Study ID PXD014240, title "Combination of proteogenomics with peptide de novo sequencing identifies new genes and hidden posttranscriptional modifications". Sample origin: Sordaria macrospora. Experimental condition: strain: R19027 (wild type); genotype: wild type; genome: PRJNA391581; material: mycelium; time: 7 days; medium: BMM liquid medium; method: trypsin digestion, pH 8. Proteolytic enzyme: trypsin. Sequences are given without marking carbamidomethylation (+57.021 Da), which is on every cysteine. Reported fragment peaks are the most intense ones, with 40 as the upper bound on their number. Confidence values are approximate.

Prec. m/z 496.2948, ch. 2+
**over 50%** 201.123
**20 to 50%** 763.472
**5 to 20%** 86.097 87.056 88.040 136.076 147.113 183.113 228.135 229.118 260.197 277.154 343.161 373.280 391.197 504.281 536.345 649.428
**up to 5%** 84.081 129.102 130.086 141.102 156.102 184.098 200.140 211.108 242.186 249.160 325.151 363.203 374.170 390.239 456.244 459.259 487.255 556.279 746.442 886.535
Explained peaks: 147.113 = y1, 260.197 = y2, 373.280 = y3, 536.345 = y4, 649.428 = y5, 763.472 = y6, 229.118 = b2, 343.161 = b3, 456.244 = b4, 129.102 = y1-H2O, 130.086 = y1-NH3, 242.186 = y2-H2O, 746.442 = y6-NH3, 211.108 = b2-H2O, 325.151 = b3-H2O, 88.040 = a1, 201.123 = a2, 200.140 = int. LN-CO, 228.135 = int. LN, 249.160 = int. LY-CO, 277.154 = int. LY, 390.239 = int. LYI, 391.197 = int. NLY, 504.281 = int. LNLY, 84.081 = imm. K-NH3, 86.097 = imm. L/I, 87.056 = imm. N, 136.076 = imm. Y
First choice: DLNLYILK (very high, 99%)
Theoretical neutral mass: 990.5750 Da; Cleavages seen: 6 of 7; Protein's organism: Sordaria macrospora; Measured neutral mass: 990.575 Da; Stretches of unproven order: D1-L2